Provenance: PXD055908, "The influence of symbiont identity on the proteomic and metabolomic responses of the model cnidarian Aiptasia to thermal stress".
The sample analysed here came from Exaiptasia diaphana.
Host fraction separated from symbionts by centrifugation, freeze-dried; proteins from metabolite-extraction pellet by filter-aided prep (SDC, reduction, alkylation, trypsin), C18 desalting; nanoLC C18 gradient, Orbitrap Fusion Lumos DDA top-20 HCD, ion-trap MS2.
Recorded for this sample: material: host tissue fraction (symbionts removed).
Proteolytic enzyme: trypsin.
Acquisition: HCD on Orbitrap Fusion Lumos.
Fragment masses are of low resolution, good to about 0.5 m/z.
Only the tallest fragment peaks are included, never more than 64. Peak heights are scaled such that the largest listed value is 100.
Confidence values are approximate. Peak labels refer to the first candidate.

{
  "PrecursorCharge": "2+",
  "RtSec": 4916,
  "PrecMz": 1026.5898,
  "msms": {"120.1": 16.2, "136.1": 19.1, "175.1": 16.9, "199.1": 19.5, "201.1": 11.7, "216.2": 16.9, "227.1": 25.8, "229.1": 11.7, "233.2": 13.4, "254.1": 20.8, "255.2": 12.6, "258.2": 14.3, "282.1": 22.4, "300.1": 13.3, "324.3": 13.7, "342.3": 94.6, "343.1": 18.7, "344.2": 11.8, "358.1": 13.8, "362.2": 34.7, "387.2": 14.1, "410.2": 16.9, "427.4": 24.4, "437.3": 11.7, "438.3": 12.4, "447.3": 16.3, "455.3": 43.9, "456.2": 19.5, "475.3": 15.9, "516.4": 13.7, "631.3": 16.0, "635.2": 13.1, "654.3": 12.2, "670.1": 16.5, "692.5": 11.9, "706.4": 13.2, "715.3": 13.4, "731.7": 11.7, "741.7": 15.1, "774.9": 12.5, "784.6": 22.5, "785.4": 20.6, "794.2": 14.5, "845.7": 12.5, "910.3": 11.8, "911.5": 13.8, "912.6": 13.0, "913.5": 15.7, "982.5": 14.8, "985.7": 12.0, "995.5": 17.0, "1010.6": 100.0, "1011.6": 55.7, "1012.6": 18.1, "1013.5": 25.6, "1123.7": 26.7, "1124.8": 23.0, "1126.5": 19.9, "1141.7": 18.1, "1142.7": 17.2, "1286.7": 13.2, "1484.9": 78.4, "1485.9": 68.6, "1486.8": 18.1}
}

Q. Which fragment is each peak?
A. 175.1 y1 +R | 784.6 y7 | 913.5 y8 +E | 1010.6 y9 +P | 1123.7 y10 +L | 1286.7 y11 +Y | 1484.9 y13 +PT | 227.1 b2 +LL | 342.3 b3 +D | 455.3 b4 +L | 324.3 b3-H2O | 437.3 b4-H2O | 911.5 b8-H2O | 427.4 a4 | 136.1 immonium Y | 1011.6 y9 isotope | 1124.8 y10 isotope | 1485.9 y13 isotope

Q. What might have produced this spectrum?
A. LLDLLPTYLPEPLLQTGR
Confidence in the match: firm

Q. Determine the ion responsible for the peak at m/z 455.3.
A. The peak at m/z 455.3 comes from b4, that is, the first 4 residues (LLDL), charge 1+.

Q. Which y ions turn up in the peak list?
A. y1, y7, y8, y9, y10, y11 and y13.

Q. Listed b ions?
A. b2, b3 and b4.